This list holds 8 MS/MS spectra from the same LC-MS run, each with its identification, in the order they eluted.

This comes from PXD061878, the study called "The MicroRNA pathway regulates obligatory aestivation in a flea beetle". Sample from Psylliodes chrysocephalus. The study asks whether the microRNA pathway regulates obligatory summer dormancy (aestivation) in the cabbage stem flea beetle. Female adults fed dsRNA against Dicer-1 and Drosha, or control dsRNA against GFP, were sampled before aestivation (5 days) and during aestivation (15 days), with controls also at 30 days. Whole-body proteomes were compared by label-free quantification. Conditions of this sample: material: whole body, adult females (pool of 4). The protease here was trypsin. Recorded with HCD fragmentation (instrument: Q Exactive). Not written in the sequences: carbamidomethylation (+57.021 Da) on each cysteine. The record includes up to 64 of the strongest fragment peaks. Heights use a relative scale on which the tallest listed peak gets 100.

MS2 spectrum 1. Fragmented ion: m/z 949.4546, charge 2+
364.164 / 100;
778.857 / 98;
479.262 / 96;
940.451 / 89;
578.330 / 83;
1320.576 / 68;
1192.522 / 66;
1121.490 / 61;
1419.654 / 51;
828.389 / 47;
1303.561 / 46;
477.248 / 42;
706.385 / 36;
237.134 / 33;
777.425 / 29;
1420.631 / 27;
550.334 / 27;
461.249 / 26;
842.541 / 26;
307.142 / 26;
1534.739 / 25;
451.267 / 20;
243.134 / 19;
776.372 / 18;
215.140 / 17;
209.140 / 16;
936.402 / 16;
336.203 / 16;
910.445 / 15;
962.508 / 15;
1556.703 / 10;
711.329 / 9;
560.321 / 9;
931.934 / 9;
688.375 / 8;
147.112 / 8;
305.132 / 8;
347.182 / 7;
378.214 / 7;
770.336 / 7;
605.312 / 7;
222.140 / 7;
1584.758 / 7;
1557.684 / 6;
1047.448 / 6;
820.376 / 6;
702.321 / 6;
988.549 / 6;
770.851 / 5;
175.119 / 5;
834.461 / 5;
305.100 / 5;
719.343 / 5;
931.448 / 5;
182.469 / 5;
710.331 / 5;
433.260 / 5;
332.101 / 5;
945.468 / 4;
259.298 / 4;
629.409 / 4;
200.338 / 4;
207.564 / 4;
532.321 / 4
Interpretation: EIVHVQAGQCGNQIGCK (confidence 99%)
Mods: only the fixed ones | Cleavages seen: 14 of 16 | Precursor neutral mass: 1896.895 Da
Fragment matches:
* 147.11 = y1
* 209.14 = int. VH-CO
* 215.14 = a2
* 237.13 = int. VH
* 243.13 = b2
* 307.14 = y2
* 332.10 = int. CGN
* 336.20 = int. VHV
* 364.16 = y3
* 451.27 = a4
* 461.25 = b4-H2O
* 477.25 = y4
* 479.26 = b4
* 550.33 = a5
* 560.32 = b5-H2O
* 578.33 = b5
* 605.31 = y5
* 688.38 = b6-H2O
* 702.32 = y6-NH3
* 706.39 = b6
* 710.33 = y13^2
* 711.33 = b13^2
* 719.34 = y6
* 770.34 = y14-NH3^2
* 776.37 = y7
* 777.43 = b7
* 778.86 = y14^2
* 828.39 = y15^2
* 936.40 = y8
* 940.45 = precursor-H2O^2
* 945.47 = b9-NH3
* 962.51 = b9
* 1121.49 = y10
* 1192.52 = y11
* 1303.56 = y12-NH3
* 1320.58 = y12
* 1419.65 = y13
* 1534.74 = b14
* 1556.70 = y14

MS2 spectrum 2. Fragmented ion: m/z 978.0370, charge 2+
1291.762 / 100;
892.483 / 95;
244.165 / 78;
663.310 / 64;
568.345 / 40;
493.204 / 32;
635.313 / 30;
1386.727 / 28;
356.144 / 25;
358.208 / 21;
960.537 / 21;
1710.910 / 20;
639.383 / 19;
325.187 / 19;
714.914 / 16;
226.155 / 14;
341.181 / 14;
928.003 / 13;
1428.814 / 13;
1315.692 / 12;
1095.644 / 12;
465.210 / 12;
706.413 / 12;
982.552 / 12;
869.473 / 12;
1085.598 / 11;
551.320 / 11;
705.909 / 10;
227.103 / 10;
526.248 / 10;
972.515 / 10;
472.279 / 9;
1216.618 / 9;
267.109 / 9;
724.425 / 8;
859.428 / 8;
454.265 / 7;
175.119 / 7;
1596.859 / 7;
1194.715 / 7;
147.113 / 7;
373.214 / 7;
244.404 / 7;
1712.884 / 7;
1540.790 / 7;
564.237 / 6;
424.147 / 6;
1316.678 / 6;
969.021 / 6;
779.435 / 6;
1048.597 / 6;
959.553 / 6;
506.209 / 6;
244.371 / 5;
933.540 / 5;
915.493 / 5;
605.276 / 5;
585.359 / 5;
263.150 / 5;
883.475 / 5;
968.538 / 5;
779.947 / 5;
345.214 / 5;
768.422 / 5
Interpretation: VAPEEHPVLLTEAPLNPK via the M+1 peak (confidence 90%)
Mods: none | Cleavages seen: 15 of 17 | Precursor neutral mass: 1954.059 Da (M+1 peak)
Fragment matches:
* 147.11 = y1
* 226.16 = y2-H2O
* 227.10 = int. PE
* 244.17 = y2
* 267.11 = int. EH
* 325.19 = int. PLN
* 341.18 = y3-NH3
* 356.14 = int. PEE
* 358.21 = y3
* 454.27 = y4-NH3
* 493.20 = int. PEEH
* 526.25 = b5
* 551.32 = y5-NH3
* 568.35 = y5
* 635.31 = a6
* 639.38 = y6
* 663.31 = b6
* 705.91 = y13-H2O^2
* 706.41 = y13-H2O^2 iso1
* 714.91 = y13^2
* 768.42 = y7
* 779.44 = y14^2
* 859.43 = b8
* 869.47 = y8
* 883.48 = y16-H2O^2
* 892.48 = y16^2
* 928.00 = y17^2
* 968.54 = precursor-H2O^2
* 969.02 = precursor-NH3^2
* 972.52 = b9
* 982.55 = y9
* 1085.60 = b10
* 1095.64 = y10
* 1194.72 = y11
* 1291.76 = y12
* 1315.69 = b12
* 1386.73 = b13
* 1428.81 = y13
* 1596.86 = b15
* 1710.91 = b16

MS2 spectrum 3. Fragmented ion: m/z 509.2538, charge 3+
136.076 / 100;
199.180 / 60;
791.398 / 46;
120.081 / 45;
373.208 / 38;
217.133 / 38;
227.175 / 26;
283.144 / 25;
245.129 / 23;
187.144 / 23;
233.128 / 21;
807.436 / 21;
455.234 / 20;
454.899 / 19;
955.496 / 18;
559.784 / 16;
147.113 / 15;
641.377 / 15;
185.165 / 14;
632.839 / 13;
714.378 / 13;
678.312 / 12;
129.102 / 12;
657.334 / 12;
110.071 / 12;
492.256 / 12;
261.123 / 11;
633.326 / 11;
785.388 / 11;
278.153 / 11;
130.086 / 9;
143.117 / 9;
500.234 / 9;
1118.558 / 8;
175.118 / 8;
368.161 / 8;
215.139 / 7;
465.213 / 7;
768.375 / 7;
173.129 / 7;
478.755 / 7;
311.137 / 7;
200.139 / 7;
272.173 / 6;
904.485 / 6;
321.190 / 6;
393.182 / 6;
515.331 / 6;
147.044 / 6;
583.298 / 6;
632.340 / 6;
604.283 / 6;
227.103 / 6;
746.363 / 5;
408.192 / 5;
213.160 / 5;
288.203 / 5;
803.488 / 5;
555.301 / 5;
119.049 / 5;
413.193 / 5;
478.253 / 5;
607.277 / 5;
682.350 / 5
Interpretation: YPFYGIQFHPEK (confidence 99%)
Mods: none | Cleavages seen: 8 of 11 | Precursor neutral mass: 1524.740 Da
Fragment matches:
* 110.07 = immonium H
* 120.08 = immonium F
* 129.10 = y1-H2O
* 130.09 = y1-NH3
* 136.08 = immonium Y
* 147.11 = y1
* 233.13 = a2
* 261.12 = b2
* 368.16 = int. FYG
* 373.21 = y3
* 408.19 = b3
* 413.19 = int. QFH
* 454.90 = y11^3
* 455.23 = y11^3 iso1
* 465.21 = int. PFYG
* 478.25 = y8^2
* 492.26 = y4-H2O
* 559.78 = y9^2
* 657.33 = y5
* 785.39 = y6
* 955.50 = y8
* 1118.56 = y9

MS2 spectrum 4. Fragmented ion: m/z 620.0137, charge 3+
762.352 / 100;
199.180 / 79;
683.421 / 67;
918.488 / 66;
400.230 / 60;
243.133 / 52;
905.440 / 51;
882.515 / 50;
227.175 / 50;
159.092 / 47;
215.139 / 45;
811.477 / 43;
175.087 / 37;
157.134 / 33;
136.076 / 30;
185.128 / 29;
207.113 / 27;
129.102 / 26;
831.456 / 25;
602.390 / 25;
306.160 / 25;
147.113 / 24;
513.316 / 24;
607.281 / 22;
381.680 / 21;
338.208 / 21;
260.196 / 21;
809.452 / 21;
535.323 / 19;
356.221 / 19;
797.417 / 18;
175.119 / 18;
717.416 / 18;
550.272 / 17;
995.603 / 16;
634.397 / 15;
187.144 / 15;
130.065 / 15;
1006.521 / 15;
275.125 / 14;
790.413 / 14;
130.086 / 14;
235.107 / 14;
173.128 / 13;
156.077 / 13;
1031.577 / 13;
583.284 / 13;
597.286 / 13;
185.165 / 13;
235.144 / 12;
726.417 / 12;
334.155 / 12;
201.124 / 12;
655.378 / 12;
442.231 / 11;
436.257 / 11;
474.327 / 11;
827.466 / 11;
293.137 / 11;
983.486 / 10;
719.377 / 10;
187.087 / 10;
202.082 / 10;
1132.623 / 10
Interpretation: LIVGSGGAATISNDGATILK (confidence 99%)
Mods: none | Cleavages seen: 12 of 19 | Precursor neutral mass: 1857.019 Da
Fragment matches:
* 129.10 = y1-H2O
* 130.09 = y1-NH3
* 147.11 = y1
* 187.14 = y3^2
* 199.18 = a2
* 202.08 = int. GSG
* 227.18 = b2
* 260.20 = y2
* 474.33 = y4
* 602.39 = y6
* 655.38 = b8
* 717.42 = y7
* 726.42 = b9
* 809.45 = b10-H2O
* 827.47 = b10
* 831.46 = y8
* 918.49 = y9
* 1031.58 = y10
* 1132.62 = y11
Probably co-isolated: ELLAQGLLPQR (2+), giving y1 175.12, b2 243.13, b3 356.22, y3 400.23, y4 513.32, y6 683.42, y7 811.48, y8 882.52, y9 995.60

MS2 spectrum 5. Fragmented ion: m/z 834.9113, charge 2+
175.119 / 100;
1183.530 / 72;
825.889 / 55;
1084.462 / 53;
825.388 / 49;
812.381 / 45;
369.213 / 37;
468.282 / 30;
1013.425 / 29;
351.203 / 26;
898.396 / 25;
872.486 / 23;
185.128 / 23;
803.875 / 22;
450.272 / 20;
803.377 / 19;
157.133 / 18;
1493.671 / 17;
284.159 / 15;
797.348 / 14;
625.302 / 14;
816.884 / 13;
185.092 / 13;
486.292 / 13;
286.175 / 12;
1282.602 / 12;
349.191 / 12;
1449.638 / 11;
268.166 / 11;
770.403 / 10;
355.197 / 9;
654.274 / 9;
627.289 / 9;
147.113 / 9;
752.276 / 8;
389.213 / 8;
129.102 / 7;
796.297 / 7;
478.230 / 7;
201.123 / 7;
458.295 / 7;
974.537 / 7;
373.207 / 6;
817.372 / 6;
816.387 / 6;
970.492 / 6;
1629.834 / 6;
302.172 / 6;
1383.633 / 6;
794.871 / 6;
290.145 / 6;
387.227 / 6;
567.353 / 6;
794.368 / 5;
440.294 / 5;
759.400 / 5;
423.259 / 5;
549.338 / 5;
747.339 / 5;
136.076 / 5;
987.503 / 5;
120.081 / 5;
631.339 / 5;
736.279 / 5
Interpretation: ALTTVVADTGDFEAMK (confidence 99%)
Mods: none | Cleavages seen: 12 of 15 | Precursor neutral mass: 1667.808 Da
Fragment matches:
* 120.08 = immonium F
* 129.10 = y1-H2O
* 147.11 = y1
* 157.13 = a2
* 185.13 = b2
* 201.12 = int. TV
* 268.17 = b3-H2O
* 284.16 = int. TTV-H2O
* 286.18 = b3
* 302.17 = int. TTV
* 349.19 = y3
* 369.21 = b4-H2O
* 387.23 = b4
* 458.30 = a5
* 468.28 = b5-H2O
* 478.23 = y4
* 486.29 = b5
* 567.35 = b6-H2O
* 625.30 = y5
* 797.35 = y7
* 898.40 = y8
* 1013.43 = y9
* 1084.46 = y10
* 1183.53 = y11
* 1282.60 = y12
* 1383.63 = y13

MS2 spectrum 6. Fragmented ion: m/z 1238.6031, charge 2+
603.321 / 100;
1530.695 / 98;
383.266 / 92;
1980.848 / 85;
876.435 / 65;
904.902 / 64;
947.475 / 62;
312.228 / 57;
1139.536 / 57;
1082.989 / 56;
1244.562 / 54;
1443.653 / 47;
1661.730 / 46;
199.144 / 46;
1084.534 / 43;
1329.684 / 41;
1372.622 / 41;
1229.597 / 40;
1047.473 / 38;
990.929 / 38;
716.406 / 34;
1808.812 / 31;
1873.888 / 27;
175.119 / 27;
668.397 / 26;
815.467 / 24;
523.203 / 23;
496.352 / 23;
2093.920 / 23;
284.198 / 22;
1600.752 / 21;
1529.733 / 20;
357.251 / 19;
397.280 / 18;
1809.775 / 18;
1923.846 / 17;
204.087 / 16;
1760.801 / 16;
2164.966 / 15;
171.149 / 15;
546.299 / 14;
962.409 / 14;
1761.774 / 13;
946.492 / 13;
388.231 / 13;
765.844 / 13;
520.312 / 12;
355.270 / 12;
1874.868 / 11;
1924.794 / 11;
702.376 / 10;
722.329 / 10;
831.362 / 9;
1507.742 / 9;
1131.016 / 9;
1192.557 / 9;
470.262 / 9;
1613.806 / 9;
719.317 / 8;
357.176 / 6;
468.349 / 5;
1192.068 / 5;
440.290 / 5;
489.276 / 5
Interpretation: VVIALGDFMSAQCHACIGGTNVR (confidence 99%)
Mods: only the fixed ones | Cleavages seen: 20 of 22 | Precursor neutral mass: 2475.192 Da
Fragment matches:
* 171.15 = a2
* 175.12 = y1
* 199.14 = b2
* 284.20 = int. VIA
* 312.23 = b3
* 355.27 = a4
* 357.18 = int. ALGD
* 383.27 = b4
* 388.23 = y3
* 397.28 = int. VIAL
* 489.28 = y4
* 496.35 = b5
* 546.30 = y5
* 603.32 = y6
* 668.40 = b7
* 716.41 = y7
* 722.33 = y13^2
* 765.84 = y14^2
* 815.47 = b8
* 831.36 = y15^2
* 876.44 = y8
* 904.90 = y16^2
* 947.48 = y9
* 962.41 = y17^2
* 990.93 = y18^2
* 1047.47 = y19^2
* 1082.99 = y20^2
* 1084.53 = y10
* 1131.02 = y21-NH3^2
* 1139.54 = y21^2
* 1229.60 = precursor-H2O^2
* 1244.56 = y11
* 1372.62 = y12
* 1443.65 = y13
* 1529.73 = b14
* 1530.70 = y14
* 1600.75 = b15
* 1661.73 = y15
* 1760.80 = b16
* 1808.81 = y16
* 1873.89 = b17
* 1923.85 = y17
* 1980.85 = y18
* 2093.92 = y19
* 2164.97 = y20

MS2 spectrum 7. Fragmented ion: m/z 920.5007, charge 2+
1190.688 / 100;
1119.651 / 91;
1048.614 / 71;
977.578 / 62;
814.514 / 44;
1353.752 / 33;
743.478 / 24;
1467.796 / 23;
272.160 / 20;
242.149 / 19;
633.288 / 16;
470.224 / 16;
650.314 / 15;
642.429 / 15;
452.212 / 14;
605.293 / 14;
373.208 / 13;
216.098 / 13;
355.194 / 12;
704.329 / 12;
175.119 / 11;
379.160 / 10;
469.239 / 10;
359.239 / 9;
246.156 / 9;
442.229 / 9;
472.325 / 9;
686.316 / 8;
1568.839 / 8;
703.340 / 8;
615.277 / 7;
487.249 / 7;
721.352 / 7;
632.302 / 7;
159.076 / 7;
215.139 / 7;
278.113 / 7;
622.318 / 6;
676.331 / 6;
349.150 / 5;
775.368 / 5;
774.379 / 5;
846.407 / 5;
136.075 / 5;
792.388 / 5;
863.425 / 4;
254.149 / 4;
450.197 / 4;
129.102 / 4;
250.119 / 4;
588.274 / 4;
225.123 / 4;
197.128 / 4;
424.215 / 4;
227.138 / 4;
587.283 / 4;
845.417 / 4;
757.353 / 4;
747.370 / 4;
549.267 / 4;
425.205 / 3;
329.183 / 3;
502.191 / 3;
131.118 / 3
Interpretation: TGLTNYAAAYATGLLLAR (confidence 99%)
Mods: none | Cleavages seen: 15 of 17 | Precursor neutral mass: 1838.987 Da
Fragment matches:
* 136.08 = immonium Y
* 159.08 = b2
* 175.12 = y1
* 197.13 = int. LT-H2O
* 215.14 = int. LT
* 216.10 = int. TN
* 246.16 = y2
* 250.12 = int. NY-CO
* 254.15 = b3-H2O
* 272.16 = b3
* 278.11 = int. NY
* 329.18 = int. LTN
* 349.15 = int. NYA
* 355.19 = b4-H2O
* 359.24 = y3
* 373.21 = b4
* 379.16 = int. TNY
* 450.20 = int. TNYA
* 469.24 = b5-H2O
* 470.22 = b5-NH3
* 472.33 = y4
* 487.25 = b5
* 622.32 = a6
* 632.30 = b6-H2O
* 633.29 = b6-NH3
* 642.43 = y6
* 650.31 = b6
* 703.34 = b7-H2O
* 704.33 = b7-NH3
* 721.35 = b7
* 743.48 = y7
* 774.38 = b8-H2O
* 775.37 = b8-NH3
* 792.39 = b8
* 814.51 = y8
* 845.42 = b9-H2O
* 846.41 = b9-NH3
* 863.43 = b9
* 977.58 = y9
* 1048.61 = y10
* 1119.65 = y11
* 1190.69 = y12
* 1353.75 = y13
* 1467.80 = y14
* 1568.84 = y15

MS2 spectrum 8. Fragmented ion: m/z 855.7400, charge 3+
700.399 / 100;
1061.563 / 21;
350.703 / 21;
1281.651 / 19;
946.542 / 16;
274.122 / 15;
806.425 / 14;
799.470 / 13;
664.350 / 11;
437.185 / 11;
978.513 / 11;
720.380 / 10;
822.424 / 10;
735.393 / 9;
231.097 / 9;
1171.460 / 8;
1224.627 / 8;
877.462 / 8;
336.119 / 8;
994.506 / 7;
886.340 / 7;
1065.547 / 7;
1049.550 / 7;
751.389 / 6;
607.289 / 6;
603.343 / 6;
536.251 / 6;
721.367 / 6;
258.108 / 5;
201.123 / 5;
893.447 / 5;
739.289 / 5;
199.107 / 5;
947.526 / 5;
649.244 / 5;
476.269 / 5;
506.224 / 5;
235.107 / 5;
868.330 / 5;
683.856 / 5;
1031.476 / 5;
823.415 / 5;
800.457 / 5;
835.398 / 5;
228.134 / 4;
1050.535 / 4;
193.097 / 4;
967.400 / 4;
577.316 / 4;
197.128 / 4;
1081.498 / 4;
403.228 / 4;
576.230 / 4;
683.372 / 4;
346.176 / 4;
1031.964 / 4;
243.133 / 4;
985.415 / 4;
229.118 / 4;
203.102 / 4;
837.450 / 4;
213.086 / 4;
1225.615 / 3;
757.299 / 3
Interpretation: TETDFYEVEGIGYDFVPTVLDR (confidence 99%)
Mods: none | Cleavages seen: 13 of 21 | Precursor neutral mass: 2564.198 Da
Fragment matches:
* 197.13 = int. VP
* 199.11 = int. PT
* 201.12 = int. TV
* 203.10 = a2
* 213.09 = b2-H2O
* 228.13 = int. GIG
* 229.12 = int. EV
* 231.10 = b2
* 336.12 = int. GYD
* 350.70 = y6^2
* 403.23 = y3
* 576.23 = b5-H2O
* 603.34 = y5
* 683.37 = y6-NH3
* 700.40 = y6
* 739.29 = b6-H2O
* 757.30 = b6
* 799.47 = y7
* 868.33 = b7-H2O
* 886.34 = b7
* 946.54 = y8
* 967.40 = b8-H2O
* 985.42 = b8
* 1061.56 = y9
* 1171.46 = b10
* 1224.63 = y10
* 1281.65 = y11